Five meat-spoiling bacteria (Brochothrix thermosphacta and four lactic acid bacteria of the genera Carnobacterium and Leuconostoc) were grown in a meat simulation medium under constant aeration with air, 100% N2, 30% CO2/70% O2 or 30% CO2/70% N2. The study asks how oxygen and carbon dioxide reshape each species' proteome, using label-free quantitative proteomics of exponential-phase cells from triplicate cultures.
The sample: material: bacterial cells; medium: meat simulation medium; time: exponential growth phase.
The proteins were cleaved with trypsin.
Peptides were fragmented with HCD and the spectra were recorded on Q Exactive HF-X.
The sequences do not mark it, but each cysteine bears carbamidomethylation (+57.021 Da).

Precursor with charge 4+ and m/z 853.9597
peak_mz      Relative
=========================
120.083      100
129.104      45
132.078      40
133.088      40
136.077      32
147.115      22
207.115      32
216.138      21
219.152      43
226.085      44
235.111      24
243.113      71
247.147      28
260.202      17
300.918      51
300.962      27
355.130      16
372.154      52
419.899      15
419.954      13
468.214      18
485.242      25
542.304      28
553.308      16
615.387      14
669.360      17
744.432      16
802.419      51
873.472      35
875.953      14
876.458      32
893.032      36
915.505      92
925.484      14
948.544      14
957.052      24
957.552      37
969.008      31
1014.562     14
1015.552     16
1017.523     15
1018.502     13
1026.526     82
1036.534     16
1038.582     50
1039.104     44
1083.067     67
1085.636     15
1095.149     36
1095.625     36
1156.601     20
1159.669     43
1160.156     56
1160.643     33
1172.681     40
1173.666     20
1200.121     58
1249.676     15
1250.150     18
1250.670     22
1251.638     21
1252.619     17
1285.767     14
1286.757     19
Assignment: VFSKPAN(deam)GIVSFIDSVEELKNTYEENQLLK
Posterior probability: 0.90
Chemical formula: C154H242N36O51; Share of listed intensity explained: 55%; Backbone bonds with an ion: 18 of 29; Organism: Carnobacterium divergens; Neutral mass: 3411.810 Da; Order not shown by the fragments: V1-F2, S3-G8, E17-L19, N21-T22, N26-L28
Fragment matches: 147.115 [y1], 260.202 [y2], 615.387 [y5], 744.432 [y6], 873.472 [y7], 1036.534 [y8], 1251.638 [y10], 875.953 [y14++], 925.484 [y15++], 969.008 [y16++], 1026.526 [y17++], 1083.067 [y18++], 1156.601 [y19++], 1200.121 [y20++], 247.147 [b2], 802.419 [b8], 915.505 [b9], 1014.562 [b10], 1017.523 [b19++], 129.104 [y1-H2O], 542.304 [b5-NH3], 219.152 [a2], 207.115 [internal-FS-CO], 216.138 [internal-SK], 235.111 [internal-FS], 243.113 [internal-NQ], 372.154 [internal-ENQ], 485.242 [internal-ENQL], 553.308 [internal-PAN(deam)GIV], 120.083 [imm F], 136.077 [imm Y]